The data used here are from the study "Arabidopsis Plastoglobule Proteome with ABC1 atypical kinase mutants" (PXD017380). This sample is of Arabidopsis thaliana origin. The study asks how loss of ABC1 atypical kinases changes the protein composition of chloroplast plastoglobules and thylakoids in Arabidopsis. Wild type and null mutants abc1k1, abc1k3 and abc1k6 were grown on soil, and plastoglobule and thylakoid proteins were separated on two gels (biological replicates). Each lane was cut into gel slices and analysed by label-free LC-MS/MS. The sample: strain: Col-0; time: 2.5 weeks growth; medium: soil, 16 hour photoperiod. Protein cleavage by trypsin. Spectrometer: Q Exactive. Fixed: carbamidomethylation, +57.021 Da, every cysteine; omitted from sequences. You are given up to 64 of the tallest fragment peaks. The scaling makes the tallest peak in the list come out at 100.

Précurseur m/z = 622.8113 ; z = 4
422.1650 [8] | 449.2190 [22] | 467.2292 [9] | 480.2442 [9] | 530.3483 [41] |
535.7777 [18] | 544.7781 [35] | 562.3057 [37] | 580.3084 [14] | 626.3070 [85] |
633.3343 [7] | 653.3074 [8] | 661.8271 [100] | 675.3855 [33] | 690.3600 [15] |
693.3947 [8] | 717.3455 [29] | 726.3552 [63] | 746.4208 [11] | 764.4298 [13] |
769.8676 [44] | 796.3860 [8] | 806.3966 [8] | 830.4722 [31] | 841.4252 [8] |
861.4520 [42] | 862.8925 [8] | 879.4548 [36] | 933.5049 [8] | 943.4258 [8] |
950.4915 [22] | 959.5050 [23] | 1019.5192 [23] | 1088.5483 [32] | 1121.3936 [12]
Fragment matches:
mz,ion
530.3483,y5
830.4722,y7 +YH
959.5050,y8 +E
1088.5483,y9 +E
544.7781,y9++
626.3070,y10++ +Y
661.8271,y11++ +A
726.3552,y12++ +E
769.8676,y13++ +S
862.8925,y15++ +DA
467.2292,b4
580.3084,b5 +L
693.3947,b6 +L
764.4298,b7 +A
879.4548,b8 +D
950.4915,b9 +A
535.7777,y9-H2O++
653.3074,y11-NH3++
717.3455,y12-H2O++
796.3860,y14-H2O++
449.2190,b4-H2O
562.3057,b5-H2O
675.3855,b6-H2O
746.4208,b7-H2O
861.4520,b8-H2O
1019.5192,b10-H2O
Best hit: ELSHLLADASEAYEEYHGAVRK (near certain)
Modified residues: none
Calculated monoisotopic mass: 2487.2030 Da
Error: +5.2 ppm
Bonds covered: 13 of 21
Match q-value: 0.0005
Measured neutral mass: 2487.216 Da
Residues the ladder does not order: E1-H4, Y16-H17, G18-K22